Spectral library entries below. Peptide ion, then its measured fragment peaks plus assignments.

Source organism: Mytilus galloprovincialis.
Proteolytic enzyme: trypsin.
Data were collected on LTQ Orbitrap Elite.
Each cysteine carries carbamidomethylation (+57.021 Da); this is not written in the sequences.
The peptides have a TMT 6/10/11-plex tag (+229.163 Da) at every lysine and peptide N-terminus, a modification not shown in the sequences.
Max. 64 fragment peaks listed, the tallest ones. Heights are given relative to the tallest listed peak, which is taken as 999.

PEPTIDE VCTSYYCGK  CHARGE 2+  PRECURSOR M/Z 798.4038
(133.043 13)[imm(C(cam))] (136.075 29)[imm(Y)] (173.149 31) (186.153 38) (229.167 11) (230.170 261)[cleaved tag]
(234.090 11) (251.248 999) (253.254 459) (255.248 409) (257.254 217) (301.243 76)[a1+]
(309.244 12) (329.238 61)[b1+] (376.277 17)[y1+] (433.298 32)[y2+] (439.209 15) (461.276 15)[a2+]
(489.268 42)[b2+] (512.183 12) (562.322 23)[a3+] (590.317 21)[b3+] (593.327 51)[y3+] (602.272 13)
(649.352 41)[a4+] (677.348 67)[b4+] (756.393 30)[y4+] (812.416 42)[a5+] (840.415 43)[b5+] (919.455 22)[y5+]
(1003.478 22)[b6+] (1006.485 14)[y6+] (1107.530 13)[y7+] (1166.609 10) (1231.840 12) (1267.564 36)[y8+]
(1423.649 12) (1438.660 24) (1440.674 45) (1441.677 88) (1493.009 10) (1527.226 11)
Estimated probability: 0.99

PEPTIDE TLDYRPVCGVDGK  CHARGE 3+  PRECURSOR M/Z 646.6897
(110.071 30) (112.086 32)[imm(R-NH3)] (115.086 39) (120.080 28) (136.076 123)[imm(Y)] (169.134 63)
(173.149 34) (175.119 30) (187.144 39) (188.159 46) (218.059 26) (230.170 335)[cleaved tag]
(232.111 30) (251.247 732) (253.254 373) (255.249 151) (255.261 999) (258.090 28)
(259.262 176) (260.106 25) (303.145 55) (303.223 45)[a1+] (331.217 87)[b1+] (357.159 37)[int. PVC]
(359.172 23) (376.275 70)[y1+] (414.181 26)[int. PVCG] (433.297 205)[y2+] (444.301 43)[b2+] (485.251 23)
(487.343 23) (530.348 59) (548.325 102)[y3+] (559.329 314)[b3+] (620.316 38) (658.373 36)
(704.415 82)[y5+] (722.392 49)[b4+] (739.415 41) (819.455 29) (848.234 28) (861.466 126)[b5-NH3+]
(864.444 71)[y6+] (903.443 40) (947.434 63) (979.488 52) (980.481 60) (1022.476 40)
(1060.556 114)[y8+] (1077.531 40) (1222.600 125) (1225.610 99) (1348.620 72) (1356.675 23)
(1363.846 23) (1558.815 28) (1612.767 28) (1621.789 62) (1623.787 59) (1625.797 66)
(1629.813 76) (1653.662 28) (1745.480 35) (1811.402 26)
Estimated probability: 0.99